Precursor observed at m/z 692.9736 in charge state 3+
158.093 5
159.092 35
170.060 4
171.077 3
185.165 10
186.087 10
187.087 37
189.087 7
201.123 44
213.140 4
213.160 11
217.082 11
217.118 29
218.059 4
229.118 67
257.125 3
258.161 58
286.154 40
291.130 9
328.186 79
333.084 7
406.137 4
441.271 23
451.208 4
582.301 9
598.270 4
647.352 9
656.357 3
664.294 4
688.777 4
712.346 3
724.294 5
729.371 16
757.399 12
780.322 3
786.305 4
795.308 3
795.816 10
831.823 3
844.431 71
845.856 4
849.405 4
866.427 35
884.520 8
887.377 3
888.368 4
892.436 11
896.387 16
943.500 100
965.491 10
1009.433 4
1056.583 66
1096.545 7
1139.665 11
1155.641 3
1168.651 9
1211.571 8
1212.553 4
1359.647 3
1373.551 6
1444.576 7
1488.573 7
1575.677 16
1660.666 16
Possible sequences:
- VWTDGC(cam)FDMVHFGHANAL (prob. 0.98)
PTMs: carbamidomethylation on C6 | Theoretical neutral mass: 2075.8982 Da | Mass error: +0.4 ppm | Explained intensity: 27% | Cleavages seen: 9 of 17 | Source protein: ethanolamine-phosphate cytidylyltransferase (NEMVEDRAFT_v1g175500, A7SY83) | Protein positions: 15-32 | Species: Nematostella vectensis | Neutral mass: 2075.899 Da | Cleavage: one end was not made by the enzyme
Peak assignments:
mz,ion
159.092,immonium W
257.125,internal-ANA
258.161,a2
286.154,b2
333.084,internal-DGC(cam)
582.301,y6
712.346,y7-NH3
729.371,y7
845.856,y15²⁺
849.405,y8-NH3
866.427,y8
887.377,y16-H2O²⁺
896.387,y16²⁺
965.491,y9
1096.545,y10
1211.571,y11
1575.677,y14

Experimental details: The sample under study is from Nematostella vectensis. Digestion protease: trypsin. Analysis was carried out on Q Exactive. Charge deconvolution was applied to those fragments whose charge was readable.